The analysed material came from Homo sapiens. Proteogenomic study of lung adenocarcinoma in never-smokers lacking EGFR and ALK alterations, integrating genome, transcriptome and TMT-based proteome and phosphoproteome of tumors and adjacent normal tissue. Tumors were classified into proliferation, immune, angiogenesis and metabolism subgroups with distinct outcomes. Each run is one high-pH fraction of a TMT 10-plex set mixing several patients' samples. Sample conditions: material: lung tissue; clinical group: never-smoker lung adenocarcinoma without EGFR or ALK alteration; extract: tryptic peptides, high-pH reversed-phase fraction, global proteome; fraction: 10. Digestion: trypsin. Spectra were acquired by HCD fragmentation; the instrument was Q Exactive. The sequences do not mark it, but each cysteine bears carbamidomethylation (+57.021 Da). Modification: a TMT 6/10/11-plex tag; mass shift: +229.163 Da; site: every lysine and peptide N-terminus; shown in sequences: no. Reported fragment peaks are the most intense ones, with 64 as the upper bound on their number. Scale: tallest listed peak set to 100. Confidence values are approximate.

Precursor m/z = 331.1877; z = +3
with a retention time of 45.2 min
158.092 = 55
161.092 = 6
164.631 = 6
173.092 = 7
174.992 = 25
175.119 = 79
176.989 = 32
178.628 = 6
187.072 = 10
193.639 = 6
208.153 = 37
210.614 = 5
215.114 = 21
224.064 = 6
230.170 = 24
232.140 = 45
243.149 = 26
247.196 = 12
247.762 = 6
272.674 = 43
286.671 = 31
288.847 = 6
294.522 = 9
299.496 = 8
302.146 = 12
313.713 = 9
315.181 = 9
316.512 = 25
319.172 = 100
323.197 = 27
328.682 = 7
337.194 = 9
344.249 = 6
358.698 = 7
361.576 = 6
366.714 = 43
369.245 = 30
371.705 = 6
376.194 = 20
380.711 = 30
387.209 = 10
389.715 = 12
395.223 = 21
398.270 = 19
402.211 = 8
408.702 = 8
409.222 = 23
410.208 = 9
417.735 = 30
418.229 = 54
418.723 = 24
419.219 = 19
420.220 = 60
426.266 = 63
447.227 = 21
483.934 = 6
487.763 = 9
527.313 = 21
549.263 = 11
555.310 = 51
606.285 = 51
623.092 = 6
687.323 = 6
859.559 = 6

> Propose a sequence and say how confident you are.
RGETSGR
Conf.: very strong

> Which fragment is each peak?
y3 (319.172) | y1 (175.119) | b2-NH3 (426.266) | y4 (420.220) | y1-NH3 (158.092) | y6 (606.285) | b3-NH3 (555.310) | y2 (232.140) | b3^2 (286.671) | b5^2 (380.711) | tag ion (230.170) | b6^2 (409.222) | y2-NH3 (215.114) | y3-NH3 (302.146) | y5 (549.263) | int. GE (187.072) | b4^2 (337.194) | y4-H2O (402.211) | b4-NH3^2 (328.682) | b1^2 (193.639) | b5-H2O^2 (371.705) | y4^2 (210.614)

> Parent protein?
Adenylate kinase isoenzyme 1 (AK1, P00568), residues 132 to 138.